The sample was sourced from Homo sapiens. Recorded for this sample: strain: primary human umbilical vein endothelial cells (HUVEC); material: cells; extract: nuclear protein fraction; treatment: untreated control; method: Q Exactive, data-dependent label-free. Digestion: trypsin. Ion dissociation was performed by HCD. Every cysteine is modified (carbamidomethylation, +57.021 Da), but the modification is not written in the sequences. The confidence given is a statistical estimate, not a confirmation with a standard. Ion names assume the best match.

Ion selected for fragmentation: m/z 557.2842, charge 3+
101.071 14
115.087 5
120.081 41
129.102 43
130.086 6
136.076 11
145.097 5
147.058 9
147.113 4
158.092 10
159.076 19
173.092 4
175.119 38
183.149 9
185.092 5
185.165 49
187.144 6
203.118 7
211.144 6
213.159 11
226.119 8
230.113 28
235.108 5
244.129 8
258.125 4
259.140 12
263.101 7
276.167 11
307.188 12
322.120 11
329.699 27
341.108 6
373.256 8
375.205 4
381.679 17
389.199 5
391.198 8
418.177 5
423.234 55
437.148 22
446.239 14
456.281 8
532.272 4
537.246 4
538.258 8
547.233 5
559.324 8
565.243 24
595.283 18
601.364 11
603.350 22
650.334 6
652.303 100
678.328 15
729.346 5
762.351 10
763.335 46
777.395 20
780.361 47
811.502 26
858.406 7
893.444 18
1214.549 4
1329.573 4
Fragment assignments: {"652.303": "y(6)", "423.234": "y(3)", "780.361": "y(7)", "763.335": "y(7)-NH3", "120.081": "imm. F", "175.119": "y(1)", "777.395": "b(6)", "595.283": "y(5)", "893.444": "y(8)", "381.679": "y(7)-H2O++", "101.071": "imm. Q", "259.140": "y(2)-NH3", "276.167": "y(2)", "762.351": "y(7)-H2O", "158.092": "y(1)-NH3", "244.129": "KD internal", "538.258": "y(4)", "391.198": "KDF internal", "263.101": "DF internal", "203.118": "y(3)-H2O++", "235.108": "DF-CO internal", "389.199": "b(6)++", "115.087": "a(1)"}
Top hit: (carb)-VIKDFMIQGGDFTR, 0.95
PTMs: carbamylation on the N-terminus; Theoretical neutral mass: 1668.8294 Da; Mass error: +0.8 ppm; Share of listed intensity explained: 51%; Backbone bonds with an ion: 8 of 13; From protein: Peptidyl-prolyl cis-trans isomerase B (PPIB, P23284); Protein positions: 96-109; Protein's organism: Homo sapiens; Precursor neutral mass: 1668.831 Da; Residues the ladder does not order: V1-M6